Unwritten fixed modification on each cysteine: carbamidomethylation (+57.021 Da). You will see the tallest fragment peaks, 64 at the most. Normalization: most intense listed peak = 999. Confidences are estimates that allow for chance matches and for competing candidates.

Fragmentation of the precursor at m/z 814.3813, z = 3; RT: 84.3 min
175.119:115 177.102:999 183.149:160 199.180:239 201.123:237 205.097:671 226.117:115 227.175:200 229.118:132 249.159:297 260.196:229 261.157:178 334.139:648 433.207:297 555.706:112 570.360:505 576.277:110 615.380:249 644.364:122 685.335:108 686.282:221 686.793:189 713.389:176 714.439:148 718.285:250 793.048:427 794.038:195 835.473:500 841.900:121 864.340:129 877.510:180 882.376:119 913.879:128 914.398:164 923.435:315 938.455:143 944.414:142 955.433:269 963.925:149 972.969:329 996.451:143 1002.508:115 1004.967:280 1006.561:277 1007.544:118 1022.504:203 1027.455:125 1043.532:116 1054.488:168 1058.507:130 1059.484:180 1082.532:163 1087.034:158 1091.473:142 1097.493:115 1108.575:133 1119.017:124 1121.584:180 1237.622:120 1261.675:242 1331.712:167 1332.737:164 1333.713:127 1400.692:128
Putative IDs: {"GFEVVYM[Oxidation]TEPIDEYVVQQLK + a calcium ion in place of two protons (+37.947 Da) (site open)": 0.90}
Source protein: Heat shock protein 83 (A0A7M7J988)
Measured neutral mass: 2440.122 Da
Peak labels:
a2	177.102
b2	205.097
y2	260.196
b3	334.139
b4	433.207
y5	615.380
y6	714.439
precursor-CH4SO³⁺	793.048
y7	877.510
y15-CH4SO²⁺	923.435
y15²⁺	955.433
y16-CH4SO²⁺	972.969
y16-NH3²⁺	996.451
y16²⁺	1004.967
y8	1006.561
y17-CH4SO²⁺	1022.504
y17²⁺	1054.488
y18²⁺	1119.017
y9	1121.584
y11	1331.712

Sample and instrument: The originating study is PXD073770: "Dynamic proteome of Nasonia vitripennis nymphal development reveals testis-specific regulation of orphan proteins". Organism(s): Nasonia vitripennis. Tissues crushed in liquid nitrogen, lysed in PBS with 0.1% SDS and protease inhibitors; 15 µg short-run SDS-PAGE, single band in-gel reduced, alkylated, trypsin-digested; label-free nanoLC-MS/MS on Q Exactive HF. Proteins were cut into peptides with trypsin. Data acquired on Q Exactive HF.